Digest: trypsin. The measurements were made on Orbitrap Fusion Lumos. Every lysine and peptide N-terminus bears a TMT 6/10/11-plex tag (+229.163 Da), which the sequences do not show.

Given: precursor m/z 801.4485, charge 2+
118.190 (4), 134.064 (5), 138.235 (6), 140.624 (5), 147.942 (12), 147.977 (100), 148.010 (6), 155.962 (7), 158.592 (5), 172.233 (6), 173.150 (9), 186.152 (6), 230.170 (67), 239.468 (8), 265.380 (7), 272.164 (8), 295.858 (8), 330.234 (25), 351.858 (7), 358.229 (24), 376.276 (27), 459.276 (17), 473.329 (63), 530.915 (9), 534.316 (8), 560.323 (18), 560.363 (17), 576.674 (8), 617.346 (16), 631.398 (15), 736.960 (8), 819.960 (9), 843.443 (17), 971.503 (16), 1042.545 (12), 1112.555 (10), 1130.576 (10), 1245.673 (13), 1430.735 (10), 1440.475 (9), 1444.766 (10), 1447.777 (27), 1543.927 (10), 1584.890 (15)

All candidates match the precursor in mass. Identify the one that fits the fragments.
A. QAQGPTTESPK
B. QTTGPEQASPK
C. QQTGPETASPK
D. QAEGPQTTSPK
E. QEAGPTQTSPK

Chosen: B (QTTGPEQASPK).

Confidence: very high, 99%
Peak labels: 230.170: cleaved tag, 330.234: a1, 358.229: b1, 376.276: y1, 459.276: b2, 473.329: y2, 560.323: b3, 560.363: y3, 617.346: b4, 631.398: y4, 843.443: b6, 971.503: b7, 1042.545: b8